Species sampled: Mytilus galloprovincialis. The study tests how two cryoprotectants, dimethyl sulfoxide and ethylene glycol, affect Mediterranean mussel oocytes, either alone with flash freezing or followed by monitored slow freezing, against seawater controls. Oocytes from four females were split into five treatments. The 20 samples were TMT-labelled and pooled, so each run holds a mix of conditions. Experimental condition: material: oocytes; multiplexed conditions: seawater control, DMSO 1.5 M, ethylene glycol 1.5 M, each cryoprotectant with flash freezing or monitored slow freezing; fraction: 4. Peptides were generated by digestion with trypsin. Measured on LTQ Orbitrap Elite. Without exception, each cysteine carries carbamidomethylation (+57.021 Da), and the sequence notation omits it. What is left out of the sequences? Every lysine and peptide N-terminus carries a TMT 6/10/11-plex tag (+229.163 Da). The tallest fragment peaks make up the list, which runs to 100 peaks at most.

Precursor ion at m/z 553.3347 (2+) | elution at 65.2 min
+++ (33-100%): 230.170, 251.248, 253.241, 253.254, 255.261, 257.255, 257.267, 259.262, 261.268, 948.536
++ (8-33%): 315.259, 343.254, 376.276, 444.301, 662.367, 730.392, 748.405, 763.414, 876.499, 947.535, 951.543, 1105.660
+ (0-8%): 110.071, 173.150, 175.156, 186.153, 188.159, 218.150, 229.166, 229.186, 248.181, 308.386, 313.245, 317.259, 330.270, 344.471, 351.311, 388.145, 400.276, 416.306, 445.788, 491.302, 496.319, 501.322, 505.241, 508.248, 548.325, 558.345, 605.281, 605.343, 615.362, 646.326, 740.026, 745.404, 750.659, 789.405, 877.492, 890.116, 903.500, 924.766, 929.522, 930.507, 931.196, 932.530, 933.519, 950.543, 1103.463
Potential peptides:
- LTGGGDK (99%)
Formula: C42[13C]8H86N10[15N]2O15
Error: +0.3 ppm
Share of listed intensity explained: 29%
Bond coverage: 6 of 6
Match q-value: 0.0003
Protein: Uncharacterized protein (MGAL_10B086024, A0A8B6DCX7)
Position in protein: 167-173
Measured neutral mass: 1104.655 Da
Order not fixed by the main ion series: none
Matched peaks:
- y1, 376.28
- y2, 491.30
- y3, 548.33
- y4, 605.34
- y5, 662.37
- y6, 763.41
- b1, 343.25
- b2, 444.30
- b3, 501.32
- b4, 558.35
- b5, 615.36
- b6, 730.39
- y6-H2O, 745.40
- a1, 315.26
- a2, 416.31
- prec, 1105.66
- tag ion, 230.17